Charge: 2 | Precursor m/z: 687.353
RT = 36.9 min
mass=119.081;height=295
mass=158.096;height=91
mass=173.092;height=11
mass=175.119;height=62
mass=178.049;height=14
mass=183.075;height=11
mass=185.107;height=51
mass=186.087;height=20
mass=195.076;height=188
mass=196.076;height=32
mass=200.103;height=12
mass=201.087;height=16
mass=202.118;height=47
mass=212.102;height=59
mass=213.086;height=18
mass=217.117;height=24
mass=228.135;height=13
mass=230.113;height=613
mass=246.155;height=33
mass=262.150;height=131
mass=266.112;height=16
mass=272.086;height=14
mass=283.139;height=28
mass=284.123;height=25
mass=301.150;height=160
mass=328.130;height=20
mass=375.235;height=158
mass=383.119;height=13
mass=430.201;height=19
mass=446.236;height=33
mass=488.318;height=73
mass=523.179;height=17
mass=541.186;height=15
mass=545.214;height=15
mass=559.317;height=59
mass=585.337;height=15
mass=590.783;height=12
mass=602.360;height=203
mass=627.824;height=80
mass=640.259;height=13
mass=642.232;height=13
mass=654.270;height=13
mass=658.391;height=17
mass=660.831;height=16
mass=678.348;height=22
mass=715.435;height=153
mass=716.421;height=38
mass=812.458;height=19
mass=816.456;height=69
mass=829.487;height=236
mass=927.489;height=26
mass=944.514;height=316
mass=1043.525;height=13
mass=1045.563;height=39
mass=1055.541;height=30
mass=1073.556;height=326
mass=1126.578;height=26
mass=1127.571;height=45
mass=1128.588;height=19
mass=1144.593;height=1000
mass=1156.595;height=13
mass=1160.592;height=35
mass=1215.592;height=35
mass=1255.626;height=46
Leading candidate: TQAEDNLNILSR - almost certain
Neutral mass: 1372.691 Da | Residues whose order the peaks leave open: T1-Q2, N6-L7
Matched peaks: 1144.593 y10, 230.113 b2, 1073.556 y9, 944.514 y8, 829.487 y7, 602.360 y5, 301.150 b3, 375.235 y3, 262.150 y2, 627.824 y11-H2O++, 488.318 y4, 175.119 y1, 212.102 b2-H2O, 202.118 a2, 1255.626 y11-NH3, 1127.571 y10-NH3, 1055.541 y9-H2O, 283.139 b3-H2O, 927.489 y8-NH3, 1126.578 y10-H2O, 284.123 b3-NH3, 678.348 parent-H2O++, 812.458 y7-NH3, 213.086 b2-NH3, 201.087 internal AE, 585.337 y5-NH3, 545.214 b5, 642.232 b6-NH3, 228.135 internal NL, 200.103 internal QA, 173.092 internal AE-CO, 183.075 internal AE-H2O

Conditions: Recorded for this sample: run type: standard. Fragmentation: HCD. Origin: chemical peptide synthesis.